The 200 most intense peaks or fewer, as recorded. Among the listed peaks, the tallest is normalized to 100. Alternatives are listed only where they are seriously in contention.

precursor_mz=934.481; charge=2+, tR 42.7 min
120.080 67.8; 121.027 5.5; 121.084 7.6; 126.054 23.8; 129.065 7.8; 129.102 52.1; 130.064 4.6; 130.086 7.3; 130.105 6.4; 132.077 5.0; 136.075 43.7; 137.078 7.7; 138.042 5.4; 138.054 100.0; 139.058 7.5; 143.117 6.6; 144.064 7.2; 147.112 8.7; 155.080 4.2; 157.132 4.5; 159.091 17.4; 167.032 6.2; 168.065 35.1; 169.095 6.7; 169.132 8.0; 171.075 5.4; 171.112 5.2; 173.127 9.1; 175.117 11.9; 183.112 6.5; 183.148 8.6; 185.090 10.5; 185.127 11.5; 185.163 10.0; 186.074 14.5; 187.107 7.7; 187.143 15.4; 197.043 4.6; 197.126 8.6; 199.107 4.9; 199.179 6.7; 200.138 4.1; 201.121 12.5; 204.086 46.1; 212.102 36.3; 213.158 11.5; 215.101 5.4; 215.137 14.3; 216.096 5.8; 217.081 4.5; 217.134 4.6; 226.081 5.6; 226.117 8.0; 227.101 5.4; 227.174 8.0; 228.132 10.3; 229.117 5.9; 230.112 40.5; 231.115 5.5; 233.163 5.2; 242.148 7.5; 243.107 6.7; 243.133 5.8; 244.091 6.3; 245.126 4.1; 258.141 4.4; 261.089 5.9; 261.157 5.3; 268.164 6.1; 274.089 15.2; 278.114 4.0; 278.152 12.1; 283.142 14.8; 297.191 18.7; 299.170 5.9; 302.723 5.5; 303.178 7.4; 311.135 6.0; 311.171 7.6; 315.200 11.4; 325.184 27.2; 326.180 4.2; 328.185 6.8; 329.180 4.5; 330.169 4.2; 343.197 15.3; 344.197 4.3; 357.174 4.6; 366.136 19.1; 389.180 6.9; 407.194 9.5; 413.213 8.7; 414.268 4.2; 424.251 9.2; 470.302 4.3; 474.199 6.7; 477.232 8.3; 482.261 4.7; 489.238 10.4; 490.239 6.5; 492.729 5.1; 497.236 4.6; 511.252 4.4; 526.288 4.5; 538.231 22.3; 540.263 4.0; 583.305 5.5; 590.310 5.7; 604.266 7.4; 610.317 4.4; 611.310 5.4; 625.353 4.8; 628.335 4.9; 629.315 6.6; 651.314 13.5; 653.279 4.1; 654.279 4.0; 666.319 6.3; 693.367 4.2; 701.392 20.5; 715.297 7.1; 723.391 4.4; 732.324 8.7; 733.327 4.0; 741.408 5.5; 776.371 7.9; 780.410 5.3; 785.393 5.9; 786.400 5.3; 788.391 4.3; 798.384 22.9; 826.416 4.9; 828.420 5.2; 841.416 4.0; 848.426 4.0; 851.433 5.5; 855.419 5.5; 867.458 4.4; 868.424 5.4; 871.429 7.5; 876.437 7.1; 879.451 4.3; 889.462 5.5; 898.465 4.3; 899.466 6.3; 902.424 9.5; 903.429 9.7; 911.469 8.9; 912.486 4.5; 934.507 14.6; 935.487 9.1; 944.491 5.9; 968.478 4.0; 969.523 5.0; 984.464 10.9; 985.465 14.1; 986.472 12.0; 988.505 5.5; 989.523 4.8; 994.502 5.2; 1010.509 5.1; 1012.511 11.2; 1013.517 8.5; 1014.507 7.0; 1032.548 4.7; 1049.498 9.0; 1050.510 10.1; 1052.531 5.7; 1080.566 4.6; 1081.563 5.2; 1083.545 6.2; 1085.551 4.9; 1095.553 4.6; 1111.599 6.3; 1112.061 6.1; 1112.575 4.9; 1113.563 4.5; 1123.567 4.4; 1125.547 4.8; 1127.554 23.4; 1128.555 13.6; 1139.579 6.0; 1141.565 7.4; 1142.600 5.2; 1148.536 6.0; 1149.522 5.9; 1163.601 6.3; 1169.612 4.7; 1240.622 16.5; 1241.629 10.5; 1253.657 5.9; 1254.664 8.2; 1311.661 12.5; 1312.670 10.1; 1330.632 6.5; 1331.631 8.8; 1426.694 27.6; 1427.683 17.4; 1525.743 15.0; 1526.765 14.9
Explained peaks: 147.11 y(1) +K; 278.15 y(2) +M; 407.19 y(3) +E; 538.23 y(4) +M; 651.31 y(5) +I; 798.38 y(6) +F; 911.47 y(7) +L; 1012.51 y(8) +T; 1127.55 y(9) +D; 1240.62 y(10) +L; 1311.66 y(11) +A; 1426.69 y(12) +D; 1525.74 y(13) +V; 129.07 b(2) +GA; 230.11 b(3) +T; 343.20 b(4) +I; 628.34 b(7) +VDA; 741.41 b(8) +L; 129.10 y(1)-H2O; 130.09 y(1)-NH3; 389.18 y(3)-H2O; 994.50 y(8)-H2O; 212.10 b(3)-H2O; 325.18 b(4)-H2O; 424.25 b(5)-H2O; 610.32 b(7)-H2O; 723.39 b(8)-H2O; 315.20 a(4); 328.19 IVD internal; 477.23 DTLF internal; 120.08 imm. F; 121.08 imm. F 13C; 130.11 y(1)-H2O 13C; 231.12 b(3) 13C; 1013.52 y(8) 13C; 1128.56 y(9) 13C; 1241.63 y(10) 13C; 1312.67 y(11) 13C
Plausible peptides: {"GATIVDALDTLFIMEMK": "very high"}
Molecular formula: C83H138N18O26S2
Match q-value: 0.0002
Species: Homo sapiens

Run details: Species of origin: Homo sapiens. Experimental condition: material: serum; clinical group: HLA-conferred type 1 diabetes risk; time: time of delivery. The proteins were cleaved with trypsin. MS/MS on Q Exactive HF, fragmentation by HCD.